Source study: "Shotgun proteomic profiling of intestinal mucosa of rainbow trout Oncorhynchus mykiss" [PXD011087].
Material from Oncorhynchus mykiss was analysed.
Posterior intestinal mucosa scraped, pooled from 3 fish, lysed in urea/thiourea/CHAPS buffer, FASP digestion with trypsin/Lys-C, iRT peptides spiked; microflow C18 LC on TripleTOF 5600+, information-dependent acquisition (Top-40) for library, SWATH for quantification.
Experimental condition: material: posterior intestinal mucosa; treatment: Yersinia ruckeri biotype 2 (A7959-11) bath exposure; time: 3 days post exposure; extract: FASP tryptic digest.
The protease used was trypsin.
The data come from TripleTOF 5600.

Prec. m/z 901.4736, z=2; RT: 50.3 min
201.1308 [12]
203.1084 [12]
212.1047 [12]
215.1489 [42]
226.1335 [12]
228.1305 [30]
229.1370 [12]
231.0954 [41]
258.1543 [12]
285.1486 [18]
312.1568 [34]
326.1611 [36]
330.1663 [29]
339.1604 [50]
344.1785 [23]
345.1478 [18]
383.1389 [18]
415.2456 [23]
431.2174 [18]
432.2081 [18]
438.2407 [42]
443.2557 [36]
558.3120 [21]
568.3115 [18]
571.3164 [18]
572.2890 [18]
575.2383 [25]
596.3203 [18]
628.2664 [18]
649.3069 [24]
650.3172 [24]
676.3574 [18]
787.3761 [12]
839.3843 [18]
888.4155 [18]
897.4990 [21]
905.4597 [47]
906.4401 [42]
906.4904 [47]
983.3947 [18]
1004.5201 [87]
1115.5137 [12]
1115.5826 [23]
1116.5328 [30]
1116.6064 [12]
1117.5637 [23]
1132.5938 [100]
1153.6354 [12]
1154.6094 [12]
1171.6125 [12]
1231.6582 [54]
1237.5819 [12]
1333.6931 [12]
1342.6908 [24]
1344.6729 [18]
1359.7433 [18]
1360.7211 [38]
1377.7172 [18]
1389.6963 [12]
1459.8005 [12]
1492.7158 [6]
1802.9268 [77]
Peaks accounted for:
- 312.1568: int TEV-H2O
- 330.1663: int TEV
- 344.1785: b3
- 443.2557: b4
- 571.3164: b5
- 787.3761: y7-NH3
- 888.4155: y8-NH3
- 897.4990: b8
- 905.4597: y8
- 1004.5201: y9
- 1132.5938: y10
- 1231.6582: y11
- 1342.6908: b12
Proposed peptide: ITEVQVQVTENTEALK - 90%
Modified residues: none
Molecular formula: C77H132N20O29
Mass error: -7.9 ppm
Intensity explained: 32%
Bond coverage: 7 of 15
Measured neutral mass: 1800.933 Da
Order not shown by the fragments: I1-E3, T9-T12, E13-K16